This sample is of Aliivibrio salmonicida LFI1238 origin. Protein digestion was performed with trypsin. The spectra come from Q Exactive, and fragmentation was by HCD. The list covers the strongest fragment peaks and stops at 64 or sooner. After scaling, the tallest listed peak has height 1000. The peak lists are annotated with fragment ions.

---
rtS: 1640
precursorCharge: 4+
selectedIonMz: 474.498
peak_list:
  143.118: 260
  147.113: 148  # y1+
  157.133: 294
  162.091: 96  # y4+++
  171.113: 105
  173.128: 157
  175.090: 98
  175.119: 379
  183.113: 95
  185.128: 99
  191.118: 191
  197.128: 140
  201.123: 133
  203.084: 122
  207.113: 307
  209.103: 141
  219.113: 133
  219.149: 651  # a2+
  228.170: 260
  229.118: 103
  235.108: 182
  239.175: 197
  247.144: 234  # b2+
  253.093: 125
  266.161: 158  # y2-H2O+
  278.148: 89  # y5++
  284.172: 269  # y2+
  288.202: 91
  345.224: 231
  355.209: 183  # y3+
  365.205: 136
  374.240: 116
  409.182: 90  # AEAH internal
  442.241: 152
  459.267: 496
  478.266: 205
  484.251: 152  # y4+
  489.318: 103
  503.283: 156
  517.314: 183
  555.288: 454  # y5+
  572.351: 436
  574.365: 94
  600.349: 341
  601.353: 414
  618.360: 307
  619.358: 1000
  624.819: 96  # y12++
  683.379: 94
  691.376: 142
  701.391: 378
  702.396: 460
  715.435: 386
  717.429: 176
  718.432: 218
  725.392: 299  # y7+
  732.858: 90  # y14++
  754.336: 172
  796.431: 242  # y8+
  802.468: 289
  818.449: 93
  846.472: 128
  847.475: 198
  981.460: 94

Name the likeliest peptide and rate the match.
VFAITDHDTVAGLAEAHK - near certain, 99%

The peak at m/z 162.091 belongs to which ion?
That's y4+++ at m/z 162.091, in other words the last 4 residues (EAHK), charge 3+.